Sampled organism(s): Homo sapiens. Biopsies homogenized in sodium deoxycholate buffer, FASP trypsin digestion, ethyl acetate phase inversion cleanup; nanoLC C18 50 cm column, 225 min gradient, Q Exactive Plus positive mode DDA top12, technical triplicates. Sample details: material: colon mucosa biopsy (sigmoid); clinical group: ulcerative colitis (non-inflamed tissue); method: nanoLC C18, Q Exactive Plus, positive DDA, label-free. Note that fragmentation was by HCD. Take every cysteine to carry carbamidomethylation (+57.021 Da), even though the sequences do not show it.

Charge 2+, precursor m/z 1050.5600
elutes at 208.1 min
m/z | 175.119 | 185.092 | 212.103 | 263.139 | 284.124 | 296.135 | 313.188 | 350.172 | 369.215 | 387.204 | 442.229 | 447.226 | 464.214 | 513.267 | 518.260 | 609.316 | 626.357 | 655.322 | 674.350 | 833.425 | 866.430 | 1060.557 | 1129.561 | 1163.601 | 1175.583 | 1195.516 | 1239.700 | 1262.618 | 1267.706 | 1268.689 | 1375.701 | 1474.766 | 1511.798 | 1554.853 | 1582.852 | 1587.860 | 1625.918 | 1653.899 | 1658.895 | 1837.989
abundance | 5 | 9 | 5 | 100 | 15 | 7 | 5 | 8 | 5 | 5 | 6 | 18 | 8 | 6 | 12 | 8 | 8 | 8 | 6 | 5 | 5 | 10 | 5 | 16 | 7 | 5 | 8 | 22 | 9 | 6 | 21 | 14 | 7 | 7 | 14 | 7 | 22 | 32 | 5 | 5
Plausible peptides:
#1 ALQEALVLSDRAPFAAPSPF (prob. 99%)
Modifications: none
Chemical formula: C97H150N24O28
Monoisotopic mass: 2099.1051 Da
Cleavages seen: 13 of 19
From protein: Thymidine phosphorylase (TYMP, P19971)
Measured neutral mass: 2099.105 Da
Fragment matches: 263.139: y2; 350.172: y3; 447.226: y4; 518.260: y5; 833.425: y8; 1060.557: y10; 1175.583: y11; 1262.618: y12; 1375.701: y13; 1474.766: y14; 1587.860: y15; 1658.895: y16; 313.188: b3; 442.229: b4; 513.267: b5; 626.357: b6; 1267.706: b12; 1582.852: b15; 1653.899: b16; 1837.989: b18; 609.316: b6-NH3; 1239.700: a12; 185.092: int PS; 387.204: int APFA